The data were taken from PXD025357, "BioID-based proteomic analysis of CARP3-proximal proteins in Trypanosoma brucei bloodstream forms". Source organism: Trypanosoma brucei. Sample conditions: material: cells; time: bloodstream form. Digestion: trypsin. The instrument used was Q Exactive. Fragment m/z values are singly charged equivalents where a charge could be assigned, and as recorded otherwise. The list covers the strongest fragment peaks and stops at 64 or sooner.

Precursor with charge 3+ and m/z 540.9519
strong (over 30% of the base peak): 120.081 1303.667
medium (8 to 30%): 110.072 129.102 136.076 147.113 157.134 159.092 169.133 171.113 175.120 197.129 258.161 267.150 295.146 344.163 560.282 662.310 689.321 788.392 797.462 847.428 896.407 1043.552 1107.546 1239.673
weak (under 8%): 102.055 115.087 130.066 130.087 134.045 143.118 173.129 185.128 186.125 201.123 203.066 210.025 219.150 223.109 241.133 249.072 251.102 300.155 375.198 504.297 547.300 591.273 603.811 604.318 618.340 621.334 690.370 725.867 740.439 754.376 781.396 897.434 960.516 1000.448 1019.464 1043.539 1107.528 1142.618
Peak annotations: 120.081 F immonium; 1303.667 b12; 129.102 y1-H2O; 1239.673 y13-CH4SO; 1107.546 y11; 662.310 y8; 847.428 y9; 1043.552 y11-CH4SO; 344.163 internal PVM[Oxidation]; 171.113 b2; 147.113 y1; 960.516 y10; 1142.618 y12-CH4SO; 130.087 y1-NH3; 375.198 y5; 591.273 y7; 186.125 y2-H2O; 603.811 y12(2+); 143.118 a2; 725.867 y14(2+); 102.055 E immonium; 754.376 y15(2+)
First choice: LGFPVM[Oxidation]IK[Carbamidomethyl]ASEGGGGK
P(correct): 90%
Alternatives: none close
Calculated monoisotopic mass: 1619.8341 Da
Precursor mass error: -0.2 ppm
Matched intensity: 54%
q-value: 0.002
Protein: Acetyl-CoA carboxylase, putative (Tb08.10K10.720, Q57YR7)
Taxon: Trypanosoma brucei
Measured neutral mass: 1619.834 Da
Residues the ladder does not order: F3-P4, S10-E11